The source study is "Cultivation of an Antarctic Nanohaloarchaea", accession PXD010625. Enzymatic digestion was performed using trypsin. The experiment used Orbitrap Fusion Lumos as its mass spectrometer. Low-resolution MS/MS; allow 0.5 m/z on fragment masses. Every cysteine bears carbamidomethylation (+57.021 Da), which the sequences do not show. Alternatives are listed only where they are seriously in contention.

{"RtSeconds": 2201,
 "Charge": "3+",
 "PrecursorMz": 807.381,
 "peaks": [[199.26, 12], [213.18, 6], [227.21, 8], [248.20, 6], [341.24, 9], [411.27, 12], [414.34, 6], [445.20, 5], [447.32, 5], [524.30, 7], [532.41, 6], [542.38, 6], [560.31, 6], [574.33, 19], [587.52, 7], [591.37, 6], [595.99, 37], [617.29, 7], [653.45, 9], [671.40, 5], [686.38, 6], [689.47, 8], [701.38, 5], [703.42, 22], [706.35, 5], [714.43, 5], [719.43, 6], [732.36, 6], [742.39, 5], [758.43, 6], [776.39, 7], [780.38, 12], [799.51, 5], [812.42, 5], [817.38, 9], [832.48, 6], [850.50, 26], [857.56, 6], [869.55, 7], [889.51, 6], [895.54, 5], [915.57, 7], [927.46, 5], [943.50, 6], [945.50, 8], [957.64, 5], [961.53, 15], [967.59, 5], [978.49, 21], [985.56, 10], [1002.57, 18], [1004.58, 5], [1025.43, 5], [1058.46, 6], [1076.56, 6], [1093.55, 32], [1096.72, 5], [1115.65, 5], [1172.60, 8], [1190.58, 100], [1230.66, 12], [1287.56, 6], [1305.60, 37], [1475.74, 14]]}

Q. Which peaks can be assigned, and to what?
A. 248.20 y2; 411.27 y3; 574.33 y4; 703.42 y5; 850.50 y6; 978.49 y7; 1093.55 y8; 1190.58 y9; 595.99 y9^2; 1305.60 y10; 653.45 y10^2; 1475.74 y12; 1004.58 y16^2; 227.21 b2; 560.31 b5; 689.47 b6; 817.38 b7; 945.50 b8; 1002.57 b9; 1115.65 b10; 1230.66 b11; 686.38 y5-NH3; 832.48 y6-H2O; 961.53 y7-NH3; 1076.56 y8-NH3; 1172.60 y9-H2O; 1287.56 y10-H2O; 857.56 y14-H2O^2; 542.38 b5-H2O; 671.40 b6-H2O; 799.51 b7-H2O; 927.46 b8-H2O; 985.56 b9-NH3; 199.26 a2

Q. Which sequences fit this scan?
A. LIEGFEQQGLDPDQFEYYTK
Chance of being right: 99%
Alternatives: n/a

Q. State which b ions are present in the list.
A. b2, b5, b6, b7, b8, b9, b10 and b11.

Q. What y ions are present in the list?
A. y2, y3, y4, y5, y6, y7, y8, y9, y10, y12 and y16.

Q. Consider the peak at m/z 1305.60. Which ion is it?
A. At m/z 1305.60: y10, corresponding to the last 10 residues (DPDQFEYYTK), charge 1+.

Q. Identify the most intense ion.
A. The signal at m/z 1190.58 is annotated y9: the last 9 residues (PDQFEYYTK), charge 1+.